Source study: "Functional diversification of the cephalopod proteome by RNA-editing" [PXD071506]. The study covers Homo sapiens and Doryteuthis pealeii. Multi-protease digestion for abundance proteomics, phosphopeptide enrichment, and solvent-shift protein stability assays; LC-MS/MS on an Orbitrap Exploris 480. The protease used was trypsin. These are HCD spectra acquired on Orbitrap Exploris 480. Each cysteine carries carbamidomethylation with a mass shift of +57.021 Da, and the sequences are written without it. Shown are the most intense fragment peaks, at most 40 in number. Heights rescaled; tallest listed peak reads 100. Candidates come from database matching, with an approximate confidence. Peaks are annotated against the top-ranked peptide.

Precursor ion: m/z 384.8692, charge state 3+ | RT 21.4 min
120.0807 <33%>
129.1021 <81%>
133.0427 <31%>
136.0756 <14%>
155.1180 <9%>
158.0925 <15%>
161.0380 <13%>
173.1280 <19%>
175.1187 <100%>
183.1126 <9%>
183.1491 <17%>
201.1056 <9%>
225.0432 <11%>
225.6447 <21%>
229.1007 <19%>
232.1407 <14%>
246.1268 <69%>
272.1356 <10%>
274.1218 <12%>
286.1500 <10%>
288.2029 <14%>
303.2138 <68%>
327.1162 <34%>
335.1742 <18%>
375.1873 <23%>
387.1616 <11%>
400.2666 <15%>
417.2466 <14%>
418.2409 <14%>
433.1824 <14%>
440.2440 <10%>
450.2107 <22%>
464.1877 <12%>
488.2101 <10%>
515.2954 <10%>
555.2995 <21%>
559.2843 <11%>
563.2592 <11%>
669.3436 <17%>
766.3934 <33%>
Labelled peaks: 133.0427: a_1, 158.0925: y_1-NH3, 175.1187: y_1, 246.1268: a_2, 274.1218: b_2, 303.2138: y_2, 335.1742: y_5²⁺, 375.1873: y_6-NH3²⁺, 418.2409: y_3, 440.2440: y_7²⁺, 464.1877: int. PNHD, 555.2995: y_4, 669.3436: y_5, 766.3934: y_6
Peptide call: CIIPNHDKR
Est. probability: 0.99
Mods: only the fixed ones
Explained intensity: 49%
Protein match: Non-muscle myosin II heavy chain (Q8SWQ7)
Neutral mass: 1151.586 Da